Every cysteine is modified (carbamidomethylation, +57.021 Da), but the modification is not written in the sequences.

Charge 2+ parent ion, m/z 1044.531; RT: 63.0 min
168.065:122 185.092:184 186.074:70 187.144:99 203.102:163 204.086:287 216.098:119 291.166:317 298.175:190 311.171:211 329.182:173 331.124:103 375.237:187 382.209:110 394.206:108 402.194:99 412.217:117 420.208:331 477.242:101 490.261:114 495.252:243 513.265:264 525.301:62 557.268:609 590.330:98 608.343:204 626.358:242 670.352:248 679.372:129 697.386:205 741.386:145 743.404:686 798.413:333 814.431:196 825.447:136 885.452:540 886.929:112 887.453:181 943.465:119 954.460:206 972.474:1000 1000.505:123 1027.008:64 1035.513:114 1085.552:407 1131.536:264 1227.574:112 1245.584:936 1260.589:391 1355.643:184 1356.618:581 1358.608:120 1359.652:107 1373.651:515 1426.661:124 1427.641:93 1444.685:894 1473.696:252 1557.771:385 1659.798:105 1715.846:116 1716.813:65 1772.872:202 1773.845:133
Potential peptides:
  TTLGGTLAQCISSGALHEGSK - strong
Modifications: only the fixed ones | Molecular formula: C86H146N26O32S | Calculated mass: 2087.0317 Da | Bonds covered: 16 of 20 | Measured neutral mass: 2087.047 Da | Order not fixed by the main ion series: G5-T6, G19-K21
Marked peaks:
972.47 y10
1245.58 y12
1444.69 y14
557.27 y5
1356.62 y13-NH3
885.45 y9
1373.65 y13
1085.55 y11
1557.77 y15
798.41 y8
420.21 y4
291.17 y3
513.27 b6-H2O
670.35 y6
626.36 b7-H2O
954.46 y10-H2O
697.39 b8-H2O
1772.87 y18
298.18 b3-H2O
185.09 b2-H2O
1355.64 y13-H2O
329.18 int. TLGG
203.10 b2
741.39 y7
825.45 b9-H2O
1426.66 y14-H2O
216.10 int. GGT
943.47 y19++
412.22 b5-H2O
1715.85 y17
1035.51 precursor-H2O++
1227.57 y12-H2O
886.93 y18++
402.19 y4-H2O
1427.64 y14-NH3

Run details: The sample derives from Dreissena polymorpha. The digesting enzyme was trypsin. The spectra were recorded on Q Exactive HF.